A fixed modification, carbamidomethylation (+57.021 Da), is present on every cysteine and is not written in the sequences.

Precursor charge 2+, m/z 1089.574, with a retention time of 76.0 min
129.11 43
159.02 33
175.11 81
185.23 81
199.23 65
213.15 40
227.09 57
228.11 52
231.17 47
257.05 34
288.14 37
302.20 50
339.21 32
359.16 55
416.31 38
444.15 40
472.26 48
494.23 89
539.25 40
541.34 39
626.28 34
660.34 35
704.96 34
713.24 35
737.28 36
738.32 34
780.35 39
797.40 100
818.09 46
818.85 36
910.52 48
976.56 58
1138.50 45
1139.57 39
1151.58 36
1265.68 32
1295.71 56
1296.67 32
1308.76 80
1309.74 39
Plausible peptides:
  IITEAQDVGLEVIHEENLR (near certain, 99%)
Modified residues: none
Protein: Cyclopropane fatty-acyl-phospholipid synthase (MSMEI_6119, I7FML1)
Position in protein: 343-361
Protein's organism: Mycolicibacterium smegmatis
Neutral mass: 2177.133 Da
Annotation: 175.11 = y1 | 288.14 = y2 | 660.34 = y5 | 797.40 = y6 | 910.52 = y7 | 1138.50 = y9 | 626.28 = y10(2+) | 1308.76 = y11 | 976.56 = y17(2+) | 227.09 = b2 | 199.23 = a2 | 1139.57 = y9 iso1 | 1309.74 = y11 iso1

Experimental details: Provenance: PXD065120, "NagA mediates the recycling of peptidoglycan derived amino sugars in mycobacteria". Sample species: Mycolicibacterium smegmatis. Recorded for this sample: material: whole cells; medium: Middlebrook 7H9; time: mid-exponential phase (OD600 0.8); genotype: nagA deletion mutant. Proteins were subjected to digestion with trypsin. For these measurements the instrument was Orbitrap Fusion. Fragments were measured at unit resolution, so match them within 0.5 m/z.